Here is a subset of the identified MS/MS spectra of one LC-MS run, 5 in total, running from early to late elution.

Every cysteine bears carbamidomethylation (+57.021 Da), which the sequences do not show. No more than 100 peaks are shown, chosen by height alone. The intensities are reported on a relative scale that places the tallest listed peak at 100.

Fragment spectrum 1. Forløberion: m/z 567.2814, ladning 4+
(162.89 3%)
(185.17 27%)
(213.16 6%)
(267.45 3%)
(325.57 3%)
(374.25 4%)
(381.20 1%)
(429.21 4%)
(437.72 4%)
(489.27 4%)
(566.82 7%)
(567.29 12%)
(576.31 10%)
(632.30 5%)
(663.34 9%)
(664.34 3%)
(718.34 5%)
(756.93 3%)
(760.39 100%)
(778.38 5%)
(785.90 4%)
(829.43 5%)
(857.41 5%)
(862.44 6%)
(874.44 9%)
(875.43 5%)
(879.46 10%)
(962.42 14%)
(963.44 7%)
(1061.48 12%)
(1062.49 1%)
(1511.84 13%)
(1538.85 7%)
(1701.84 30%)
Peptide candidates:
* IVEDSPKEEFFANPSSDRAK, 90%
Mods: none; Molecular formula: C99H152N26O35
Peaks accounted for:
ion	m/z
a(2)+	185.17
b(2)+	213.16
y(3)+	374.25
y(8)-NH3++	429.21
y(8)++	437.72
y(4)+	489.27
y(5)+	576.31
y(6)+	663.34
y(6)+ M+1	664.34
y(19)+++	718.34
y(7)+	760.39
y(8)-NH3+	857.41
y(8)+	874.44

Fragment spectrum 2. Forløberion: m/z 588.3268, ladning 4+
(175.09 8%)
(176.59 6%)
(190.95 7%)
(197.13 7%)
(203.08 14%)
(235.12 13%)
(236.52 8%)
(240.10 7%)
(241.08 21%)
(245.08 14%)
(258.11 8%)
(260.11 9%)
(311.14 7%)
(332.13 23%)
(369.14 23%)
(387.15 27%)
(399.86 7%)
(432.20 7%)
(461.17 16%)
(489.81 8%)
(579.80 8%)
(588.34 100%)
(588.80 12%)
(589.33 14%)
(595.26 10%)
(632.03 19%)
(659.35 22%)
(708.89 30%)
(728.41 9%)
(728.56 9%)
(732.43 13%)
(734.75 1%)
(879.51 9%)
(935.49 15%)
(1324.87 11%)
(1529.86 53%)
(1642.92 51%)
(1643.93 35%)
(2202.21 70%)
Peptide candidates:
* MQTPHILIVEDELVTRNTLK, 90%
Mods: none; Molecular formula: C103H176N28O32S
Peaks accounted for:
ion	m/z
int. PH	235.12
int. ED	245.08
b(2)+	260.11
b(5)+	595.26
y(11)++	659.35
y(12)++	708.89
y(6)+	732.43
y(13)+	1529.86
y(14)+	1642.92
y(14)+ M+1	1643.93
y(19)-NH3+	2202.21

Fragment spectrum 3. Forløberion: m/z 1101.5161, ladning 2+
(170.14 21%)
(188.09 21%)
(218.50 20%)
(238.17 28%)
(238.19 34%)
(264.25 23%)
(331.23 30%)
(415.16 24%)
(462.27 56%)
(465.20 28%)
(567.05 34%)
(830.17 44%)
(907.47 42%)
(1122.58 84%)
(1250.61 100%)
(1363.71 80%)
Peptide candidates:
* MDSYVDQLQSQGGSMIMLAK, 90%
Mods: none; Molecular formula: C92H152N24O32S3
Peaks accounted for:
ion	m/z
y(3)+	331.23
y(4)+	462.27
int. DSYV	465.20
y(9)+	907.47
y(11)+	1122.58
y(12)+	1250.61
y(13)+	1363.71

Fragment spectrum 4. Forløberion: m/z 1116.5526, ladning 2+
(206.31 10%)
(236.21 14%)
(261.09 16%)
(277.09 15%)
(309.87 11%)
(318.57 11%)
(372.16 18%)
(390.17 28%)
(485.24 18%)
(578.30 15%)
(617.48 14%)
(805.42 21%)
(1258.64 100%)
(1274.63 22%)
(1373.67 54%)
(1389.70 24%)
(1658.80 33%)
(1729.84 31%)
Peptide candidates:
* EM(ox)LIADGIDPNELLNSMAAAK, 90%
Mods: oxidation on M2; Molecular formula: C94H158N24O34S2
Peaks accounted for:
ion	m/z
b(2)+	277.09
b(3)-H2O+	372.16
b(3)+	390.17
b(4)-H2O+	485.24
y(6)+	578.30
y(8)+	805.42
y(12)+	1258.64
y(13)+	1373.67
y(16)+	1658.80
y(17)+	1729.84

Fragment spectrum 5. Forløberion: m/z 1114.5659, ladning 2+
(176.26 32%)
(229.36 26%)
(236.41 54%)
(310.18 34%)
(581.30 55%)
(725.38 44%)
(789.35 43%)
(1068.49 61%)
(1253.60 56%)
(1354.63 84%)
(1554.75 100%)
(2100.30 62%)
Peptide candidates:
* ITVFAAASLTNAMQDIAAEYK, 90%
Mods: none; Molecular formula: C99H158N24O32S
Peaks accounted for:
ion	m/z
y(2)+	310.18
y(5)+	581.30
y(9)+	1068.49
y(11)+	1253.60
y(12)+	1354.63
y(14)+	1554.75

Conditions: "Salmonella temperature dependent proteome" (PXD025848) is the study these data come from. The sample is from Salmonella enterica subsp. enterica serovar Typhimurium str. 14028S. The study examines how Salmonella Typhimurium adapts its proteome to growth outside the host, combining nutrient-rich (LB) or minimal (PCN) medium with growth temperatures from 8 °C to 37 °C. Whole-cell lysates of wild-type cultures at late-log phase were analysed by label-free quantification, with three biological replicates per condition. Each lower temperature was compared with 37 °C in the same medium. Digestion of the proteins employed trypsin. Note that the instrument was Q Exactive.